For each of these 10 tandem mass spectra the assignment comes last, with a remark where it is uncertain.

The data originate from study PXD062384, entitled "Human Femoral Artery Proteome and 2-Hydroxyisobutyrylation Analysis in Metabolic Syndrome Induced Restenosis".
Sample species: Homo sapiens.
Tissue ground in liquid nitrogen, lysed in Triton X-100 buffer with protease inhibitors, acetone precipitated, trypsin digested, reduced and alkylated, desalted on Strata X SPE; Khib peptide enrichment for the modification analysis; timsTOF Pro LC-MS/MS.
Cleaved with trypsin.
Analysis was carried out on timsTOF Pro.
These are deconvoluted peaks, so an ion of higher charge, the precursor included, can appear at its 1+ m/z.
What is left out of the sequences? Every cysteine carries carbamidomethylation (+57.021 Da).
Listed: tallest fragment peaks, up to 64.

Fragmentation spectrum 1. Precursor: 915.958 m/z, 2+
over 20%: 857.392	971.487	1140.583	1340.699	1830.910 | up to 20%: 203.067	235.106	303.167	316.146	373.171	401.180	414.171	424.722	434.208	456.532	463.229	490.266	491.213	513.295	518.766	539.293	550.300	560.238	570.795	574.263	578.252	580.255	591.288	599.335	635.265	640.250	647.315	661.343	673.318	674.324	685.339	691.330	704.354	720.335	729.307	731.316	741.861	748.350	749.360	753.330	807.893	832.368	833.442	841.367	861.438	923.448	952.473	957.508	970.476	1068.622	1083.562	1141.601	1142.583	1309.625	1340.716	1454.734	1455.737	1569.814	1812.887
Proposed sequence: DFIDSLGLLHEQNMAK [99%]
Explained intensity: 62%
Protein: Eukaryotic translation initiation factor 3 subunit M (EIF3M, Q7L2H7)
Assignments:
235.106 → a2
373.171 → int(DSLG)
463.229 → y4
491.213 → b4
560.238 → b5-H2O
570.795 → y10 2+
574.263 → y5-NH3
578.252 → b5
591.288 → y5
673.318 → b6-H2O
691.330 → b6
720.335 → y6
741.861 → b13 2+
748.350 → b7
833.442 → a8
857.392 → y7
861.438 → b8
952.473 → y8-H2O
970.476 → y8
1083.562 → y9
1140.583 → y10
1340.699 → y12
1455.737 → y13
1830.910 → precursor

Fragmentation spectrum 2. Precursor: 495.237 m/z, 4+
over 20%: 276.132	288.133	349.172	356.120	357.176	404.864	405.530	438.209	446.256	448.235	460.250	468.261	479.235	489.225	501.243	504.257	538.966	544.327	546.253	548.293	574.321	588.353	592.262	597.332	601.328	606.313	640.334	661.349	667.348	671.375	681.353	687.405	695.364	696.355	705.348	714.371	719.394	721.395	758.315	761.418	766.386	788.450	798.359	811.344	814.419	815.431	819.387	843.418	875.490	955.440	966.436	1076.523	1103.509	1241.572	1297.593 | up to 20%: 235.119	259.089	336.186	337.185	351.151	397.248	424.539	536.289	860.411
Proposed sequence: HCRPIYEFHGLYEEK [35%]; else DDDSNFHVDFVVAAASLR [10%]; else none of these [55%]
Different peptides fit this precursor.
Assignments for the leading candidate:
276.132 → b4 2+
438.209 → y7 2+
681.353 → y5
705.348 → y11-H2O 2+
1103.509 → b8
1297.593 → b10

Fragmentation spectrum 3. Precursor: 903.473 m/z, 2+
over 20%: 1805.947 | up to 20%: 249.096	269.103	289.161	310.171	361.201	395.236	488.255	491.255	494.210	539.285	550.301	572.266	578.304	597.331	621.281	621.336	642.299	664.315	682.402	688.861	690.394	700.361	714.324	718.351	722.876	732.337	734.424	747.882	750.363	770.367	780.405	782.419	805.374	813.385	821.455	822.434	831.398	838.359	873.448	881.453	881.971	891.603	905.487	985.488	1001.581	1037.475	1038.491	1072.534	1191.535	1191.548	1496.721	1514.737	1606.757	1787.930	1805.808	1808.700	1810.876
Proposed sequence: TPLTHALPGLSEQEGQK [90%]
Explained intensity: 53%
Protein: Glypican-1 (GPC1, P35052)
Assignments:
395.236 → b4-H2O
550.301 → b5
572.266 → y5-NH3
621.336 → b6
734.424 → b7
747.882 → y14 2+
805.374 → y7
1001.581 → b10
1072.534 → y10
1805.947 → precursor

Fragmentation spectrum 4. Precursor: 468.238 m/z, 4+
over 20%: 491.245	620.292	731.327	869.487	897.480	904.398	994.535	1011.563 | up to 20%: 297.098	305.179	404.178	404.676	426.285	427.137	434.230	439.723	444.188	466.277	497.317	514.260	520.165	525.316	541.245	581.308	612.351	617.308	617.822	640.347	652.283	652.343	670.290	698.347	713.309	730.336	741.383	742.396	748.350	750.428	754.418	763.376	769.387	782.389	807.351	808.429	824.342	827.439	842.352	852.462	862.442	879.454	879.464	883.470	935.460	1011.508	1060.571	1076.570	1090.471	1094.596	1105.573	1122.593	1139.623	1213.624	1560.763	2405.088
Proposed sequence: KEDLRPSAPQQEGEASK [90%]
Explained intensity: 50%
Protein: Gamma-synuclein (SNCG, O76070)
Assignments:
305.179 → y3
434.230 → y4
491.245 → y5
514.260 → int(EDLR)
620.292 → y6
730.336 → y7-H2O
731.327 → y7-NH3
748.350 → y7
808.429 → b7-H2O
869.487 → a8
879.464 → b8-H2O
897.480 → b8
994.535 → b9
1094.596 → a10
1105.573 → b10-NH3
1122.593 → b10

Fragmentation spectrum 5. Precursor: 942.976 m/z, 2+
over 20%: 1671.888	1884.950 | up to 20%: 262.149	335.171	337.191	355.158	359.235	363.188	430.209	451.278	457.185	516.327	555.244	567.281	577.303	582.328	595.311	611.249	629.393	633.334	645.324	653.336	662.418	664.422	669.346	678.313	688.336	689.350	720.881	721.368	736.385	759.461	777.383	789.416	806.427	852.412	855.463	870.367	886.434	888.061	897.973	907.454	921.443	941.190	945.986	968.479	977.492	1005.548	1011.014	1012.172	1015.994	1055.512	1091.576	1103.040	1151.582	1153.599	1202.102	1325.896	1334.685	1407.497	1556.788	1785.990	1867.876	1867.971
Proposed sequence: LSESLGFPHQSLDDALR [90%]
Explained intensity: 32%
Protein: Rho guanine nucleotide exchange factor 17 (ARHGEF17, Q96PE2)
Assignments:
359.235 → y3
567.281 → y10-H2O 2+
669.346 → y12-H2O 2+
789.416 → y7
886.434 → y16 2+
968.479 → b9
1151.582 → y10
1884.950 → precursor

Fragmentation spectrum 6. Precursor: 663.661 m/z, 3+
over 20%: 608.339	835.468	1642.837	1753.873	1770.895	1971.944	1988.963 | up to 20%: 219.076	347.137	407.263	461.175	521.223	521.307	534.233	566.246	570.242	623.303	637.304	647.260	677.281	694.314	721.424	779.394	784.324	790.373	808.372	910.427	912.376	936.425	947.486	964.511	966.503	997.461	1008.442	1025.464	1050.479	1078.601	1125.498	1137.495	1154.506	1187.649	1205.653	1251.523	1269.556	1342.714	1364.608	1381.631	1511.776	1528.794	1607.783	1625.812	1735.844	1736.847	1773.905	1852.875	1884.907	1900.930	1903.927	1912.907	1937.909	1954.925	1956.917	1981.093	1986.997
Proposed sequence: SMQNWHQLENLSNFIK [99%]
Explained intensity: 78%
Protein: Calponin-2 (CNN2, Q99439)
Assignments:
219.076 → b2
347.137 → b3
407.263 → y3
461.175 → b4
521.307 → y4
566.246 → int(QNWH)
608.339 → y5
647.260 → b5
721.424 → y6
784.324 → b6
835.468 → y7
912.376 → b7
947.486 → y8-NH3
964.511 → y8
997.461 → a8
1008.442 → b8-NH3
1025.464 → b8
1154.506 → b9
1187.649 → y10-H2O
1205.653 → y10
1251.523 → b10-NH3
1342.714 → y11
1364.608 → b11-NH3
1381.631 → b11
1511.776 → y12-NH3
1528.794 → y12
1625.812 → y13-NH3
1642.837 → y13
1753.873 → y14-NH3
1770.895 → y14
1884.907 → y15-NH3
1988.963 → precursor

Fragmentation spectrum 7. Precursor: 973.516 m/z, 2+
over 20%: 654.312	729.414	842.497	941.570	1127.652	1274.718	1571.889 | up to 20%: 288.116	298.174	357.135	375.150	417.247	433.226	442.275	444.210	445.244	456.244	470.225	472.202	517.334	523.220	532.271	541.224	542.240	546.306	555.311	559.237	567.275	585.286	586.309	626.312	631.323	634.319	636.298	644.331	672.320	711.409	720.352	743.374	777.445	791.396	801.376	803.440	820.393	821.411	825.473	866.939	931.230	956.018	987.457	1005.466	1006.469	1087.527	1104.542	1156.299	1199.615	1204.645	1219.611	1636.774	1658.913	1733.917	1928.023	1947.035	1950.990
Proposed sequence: ASESPSIFWVLPDGSILK [99%]
Explained intensity: 78%
Protein: Matrix-remodeling-associated protein 5 (MXRA5, Q9NR99)
Assignments:
288.116 → b3
298.174 → int(PSI)
357.135 → b4-H2O
375.150 → b4
433.226 → int(FWV)
444.210 → a5
445.244 → int(PSIF)
470.225 → int(PDGSI)
472.202 → b5
517.334 → y5
541.224 → b6-H2O
546.306 → int(IFWV)
555.311 → y10-H2O 2+
559.237 → b6
631.323 → int(PSIFW)
654.312 → b7-H2O
672.320 → b7
711.409 → y7-H2O
729.414 → y7
777.445 → y14-H2O 2+
801.376 → b8-H2O
825.473 → y8-NH3
842.497 → y8
941.570 → y9
987.457 → b9-H2O
1005.466 → b9
1104.542 → b10
1127.652 → y10
1199.615 → b11-H2O
1274.718 → y11
1571.889 → y14
1658.913 → y15

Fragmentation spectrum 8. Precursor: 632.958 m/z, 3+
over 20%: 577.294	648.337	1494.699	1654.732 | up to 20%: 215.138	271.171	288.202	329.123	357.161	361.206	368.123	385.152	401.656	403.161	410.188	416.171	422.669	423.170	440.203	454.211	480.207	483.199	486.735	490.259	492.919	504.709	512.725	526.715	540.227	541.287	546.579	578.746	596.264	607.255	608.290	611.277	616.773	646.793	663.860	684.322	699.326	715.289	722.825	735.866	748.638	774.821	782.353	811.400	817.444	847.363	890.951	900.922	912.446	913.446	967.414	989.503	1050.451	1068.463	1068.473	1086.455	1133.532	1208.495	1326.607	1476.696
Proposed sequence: EICPAGHGYTYASSDIR [99%]
Explained intensity: 69%
Protein: Latent-transforming growth factor beta-binding protein 2 (LTBP2, Q14767)
Assignments:
215.138 → a2
271.171 → y2-NH3
288.202 → y2
385.152 → b3-H2O
403.161 → b3
490.259 → y4
577.294 → y5
648.337 → y6
699.326 → y13 2+
811.400 → y7
912.446 → y8
967.414 → b9-H2O
1068.463 → b10-H2O
1086.455 → b10
1326.607 → y12
1476.696 → y14-H2O
1494.699 → y14
1654.732 → y15

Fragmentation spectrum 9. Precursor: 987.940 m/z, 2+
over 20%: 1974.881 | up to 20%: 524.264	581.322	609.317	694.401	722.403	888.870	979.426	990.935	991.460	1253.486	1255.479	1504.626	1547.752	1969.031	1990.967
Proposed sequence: VVICHLPCMNGGQCSSR [60%]; else none of these [40%]
Assignments:
581.322 → a5
609.317 → b5
722.403 → b6
888.870 → y15 2+
979.426 → precursor-NH3 2+
1253.486 → y11
1974.881 → precursor

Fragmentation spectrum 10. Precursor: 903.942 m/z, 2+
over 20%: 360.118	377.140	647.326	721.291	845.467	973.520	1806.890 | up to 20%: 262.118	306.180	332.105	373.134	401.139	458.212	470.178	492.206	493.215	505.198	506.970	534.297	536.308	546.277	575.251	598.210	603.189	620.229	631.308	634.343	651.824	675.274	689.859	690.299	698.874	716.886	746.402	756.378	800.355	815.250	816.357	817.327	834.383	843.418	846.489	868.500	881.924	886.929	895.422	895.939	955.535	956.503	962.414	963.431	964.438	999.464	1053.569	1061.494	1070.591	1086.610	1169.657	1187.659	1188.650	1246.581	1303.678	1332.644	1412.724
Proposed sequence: DNFQDTLQVVTAHYR [99%]
Explained intensity: 45%
Protein: Endothelin-converting enzyme 1 (ECE1, P42892)
Assignments:
262.118 → int(NF)
360.118 → b3-NH3
377.140 → b3
458.212 → y3-NH3
492.206 → int(FQDT)
505.198 → b4
546.277 → y4
620.229 → b5
647.326 → y5
721.291 → b6
746.402 → y6
816.357 → b7-H2O
817.327 → b7-NH3
845.467 → y7
895.422 → precursor-NH3 2+
956.503 → y8-NH3
962.414 → b8
973.520 → y8
1061.494 → b9
1086.610 → y9
1169.657 → y10-H2O
1187.659 → y10
1332.644 → b12
1412.724 → y12-H2O